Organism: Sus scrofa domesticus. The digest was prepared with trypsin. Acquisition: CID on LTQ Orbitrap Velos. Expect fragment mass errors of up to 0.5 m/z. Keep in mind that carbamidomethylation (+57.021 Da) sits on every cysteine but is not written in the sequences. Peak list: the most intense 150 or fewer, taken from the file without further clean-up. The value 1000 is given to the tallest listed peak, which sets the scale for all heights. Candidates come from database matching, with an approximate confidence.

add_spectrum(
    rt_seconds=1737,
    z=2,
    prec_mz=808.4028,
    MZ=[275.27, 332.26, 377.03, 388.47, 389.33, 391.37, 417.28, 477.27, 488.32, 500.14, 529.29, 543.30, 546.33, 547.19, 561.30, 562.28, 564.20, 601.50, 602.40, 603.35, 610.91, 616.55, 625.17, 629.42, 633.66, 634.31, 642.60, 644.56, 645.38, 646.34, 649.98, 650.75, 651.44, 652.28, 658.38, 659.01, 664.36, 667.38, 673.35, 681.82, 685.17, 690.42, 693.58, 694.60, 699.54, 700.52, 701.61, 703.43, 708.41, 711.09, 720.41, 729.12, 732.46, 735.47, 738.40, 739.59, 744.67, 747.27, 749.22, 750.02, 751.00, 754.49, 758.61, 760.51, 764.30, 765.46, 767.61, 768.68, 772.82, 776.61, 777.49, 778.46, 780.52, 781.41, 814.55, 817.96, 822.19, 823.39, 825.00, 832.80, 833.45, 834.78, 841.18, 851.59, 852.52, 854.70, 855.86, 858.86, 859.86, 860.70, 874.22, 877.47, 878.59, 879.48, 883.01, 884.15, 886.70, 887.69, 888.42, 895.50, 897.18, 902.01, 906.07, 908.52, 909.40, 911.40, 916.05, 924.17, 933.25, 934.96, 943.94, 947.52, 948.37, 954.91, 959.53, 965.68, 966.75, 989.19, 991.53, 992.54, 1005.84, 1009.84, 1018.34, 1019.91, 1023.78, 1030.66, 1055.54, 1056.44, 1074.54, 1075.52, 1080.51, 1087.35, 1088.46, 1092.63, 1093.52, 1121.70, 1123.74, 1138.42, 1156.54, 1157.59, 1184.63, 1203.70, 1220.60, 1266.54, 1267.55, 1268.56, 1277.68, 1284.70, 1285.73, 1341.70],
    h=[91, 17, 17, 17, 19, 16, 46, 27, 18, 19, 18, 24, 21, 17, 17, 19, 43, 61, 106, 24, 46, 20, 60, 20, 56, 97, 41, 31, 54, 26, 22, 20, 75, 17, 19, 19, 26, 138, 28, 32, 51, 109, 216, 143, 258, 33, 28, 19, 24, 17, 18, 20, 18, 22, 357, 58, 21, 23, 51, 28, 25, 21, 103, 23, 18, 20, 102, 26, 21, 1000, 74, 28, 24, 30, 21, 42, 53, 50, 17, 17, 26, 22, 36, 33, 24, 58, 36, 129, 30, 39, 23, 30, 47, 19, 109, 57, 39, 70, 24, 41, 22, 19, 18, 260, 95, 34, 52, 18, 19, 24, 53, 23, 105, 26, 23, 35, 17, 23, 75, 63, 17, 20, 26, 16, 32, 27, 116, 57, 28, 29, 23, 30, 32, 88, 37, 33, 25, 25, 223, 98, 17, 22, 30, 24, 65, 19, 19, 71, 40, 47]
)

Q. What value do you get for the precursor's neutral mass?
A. The m/z less the proton mass (1.00728), all multiplied by 2, is 1614.791 Da.

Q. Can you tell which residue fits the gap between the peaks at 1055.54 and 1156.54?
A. Gap: 101.00 | Match: threonine (T) | Residue mass: 101.05

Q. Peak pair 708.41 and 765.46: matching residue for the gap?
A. Taking the difference yields 57.05, in agreement with glycine (G), residue mass 57.02.

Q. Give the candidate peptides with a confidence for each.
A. AFIQTM[Oxidation]GISSSSDKK
Confidence in the match: high, 99%

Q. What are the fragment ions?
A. 275.27 -> y(2), 477.27 -> y(4), 543.30 -> b(5)-H2O, 546.33 -> y(5)-H2O, 634.31 -> y(6)-NH3, 651.44 -> y(6), 652.28 -> y(6)+i, 690.42 -> b(6)-H2O, 699.54 -> y(13)^2, 708.41 -> b(6), 738.40 -> y(7), 739.59 -> y(7)+i, 765.46 -> b(7), 833.45 -> y(8)-H2O, 908.52 -> y(9), 909.40 -> y(9)+i, 947.52 -> b(9)-H2O, 1055.54 -> y(10), 1056.44 -> y(10)+i, 1156.54 -> y(11), 1157.59 -> y(11)+i, 1284.70 -> y(12), 1285.73 -> y(12)+i, 1341.70 -> b(13)